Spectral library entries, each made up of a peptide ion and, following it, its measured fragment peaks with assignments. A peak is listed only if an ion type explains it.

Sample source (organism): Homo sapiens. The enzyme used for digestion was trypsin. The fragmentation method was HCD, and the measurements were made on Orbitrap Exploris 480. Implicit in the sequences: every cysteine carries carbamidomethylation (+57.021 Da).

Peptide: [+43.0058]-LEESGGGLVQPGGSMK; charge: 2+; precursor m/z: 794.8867
102.055	1	Imm-E
129.102	89	a1
147.113	2	y1
228.134	1	internal VQ
258.145	43	a2
259.092	2	internal EE
278.153	2	y2
285.156	2	internal GGGL
286.140	38	b2
299.135	3	internal PGGS
328.114	1	internal EES-18
346.124	2	internal EES
365.184	2	y3
415.183	18	b3
422.208	3	y4
430.176	2	internal PGGSM
479.229	4	y5
502.214	4	b4
541.224	2	b5-18
558.272	6	y6-18
576.281	100	y6
616.261	3	b6
655.269	2	b7-18
673.279	17	b7
686.329	7	y7-18
687.314	19	y7-17
704.339	12	y7
758.369	3	a8
768.358	2	b8-18
786.362	8	b8
803.408	14	y8
885.432	2	b9
916.495	4	y9
973.515	8	y10
1030.536	9	y11
1087.556	18	y12
1174.589	24	y13
1285.622	5	y14-18
1303.633	21	y14
1414.659	3	y15-18
1432.672	7	y15
Estimated probability: 85%

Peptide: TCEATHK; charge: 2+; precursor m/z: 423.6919
102.055	8	Imm-E
110.071	37	Imm-H
129.102	18	y1-18
130.086	17	y1-17
133.043	9	Imm-C(cam)
147.113	26	y1
234.091	24	a2
239.114	12	internal TH
262.086	46	b2
266.161	21	y2-18
284.172	34	y2
290.081	9	internal CE
310.151	8	internal ATH
361.119	4	internal CEA
364.165	10	y6-18(2+)
364.655	13	y6-17(2+)
367.208	5	y3-18
373.168	42	y6(2+)
385.219	19	y3
391.128	6	b3
414.687	9	precursor-18(2+)
438.246	14	y4-18
439.194	19	internal EATH
456.256	36	y4
462.165	6	b4
567.288	40	y5-18
585.299	100	y5
727.319	7	y6-18
728.309	6	y6-17
745.330	52	y6
Estimated probability: 99%

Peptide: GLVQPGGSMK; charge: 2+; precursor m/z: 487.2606
101.071	8	Imm-Q
129.102	14	y1-18
130.086	10	y1-17
143.118	38	a2
147.113	15	y1
171.113	24	b2
228.134	20	internal VQ
252.171	2	b3-18
270.181	11	b3
278.153	4	y2
288.644	3	y6(2+)
299.135	5	internal PGGS
343.668	8	y7-18(2+)
365.185	3	y3
422.207	3	y4
430.175	4	internal PGGSM
479.228	11	y5
558.273	5	y6-18
576.281	100	y6
686.328	13	y7-18
687.313	29	y7-17
704.340	6	y7
803.408	11	y8
Estimated probability: 99%